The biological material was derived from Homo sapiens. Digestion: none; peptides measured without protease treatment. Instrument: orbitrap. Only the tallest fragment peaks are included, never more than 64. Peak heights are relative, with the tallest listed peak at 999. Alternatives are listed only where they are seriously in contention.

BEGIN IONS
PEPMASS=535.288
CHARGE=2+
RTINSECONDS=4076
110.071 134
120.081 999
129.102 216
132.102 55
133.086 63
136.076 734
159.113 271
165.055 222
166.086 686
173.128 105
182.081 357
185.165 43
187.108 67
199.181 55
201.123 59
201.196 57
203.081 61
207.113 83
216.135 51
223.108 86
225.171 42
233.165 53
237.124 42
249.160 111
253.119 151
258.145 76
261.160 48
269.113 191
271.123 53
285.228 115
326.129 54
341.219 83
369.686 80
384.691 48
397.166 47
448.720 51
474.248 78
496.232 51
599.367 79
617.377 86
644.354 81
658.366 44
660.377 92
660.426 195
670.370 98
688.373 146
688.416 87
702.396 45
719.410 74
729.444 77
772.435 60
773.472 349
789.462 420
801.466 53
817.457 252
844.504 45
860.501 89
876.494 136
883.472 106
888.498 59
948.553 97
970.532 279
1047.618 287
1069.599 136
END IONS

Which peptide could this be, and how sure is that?
SVMRLTISY
ID confidence: fairly high
Competing matches: RLLFSAESF (very low)
Different peptides fit this precursor.

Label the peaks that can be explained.
  182.081 y1
  269.113 y2
  883.472 y7
  187.108 b2
  474.248 b4
  801.466 b7
  888.498 b8
  670.370 b6-H2O
  159.113 a2
  773.472 a7
  860.501 a8
  136.076 imm. Y

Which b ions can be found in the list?
b2, b4, b7 and b8.

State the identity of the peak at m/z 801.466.
Peak at m/z 801.466, assigned b7: the first 7 residues (SVMRLTI), charge 1+.

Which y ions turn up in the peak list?
y1, y2 and y7.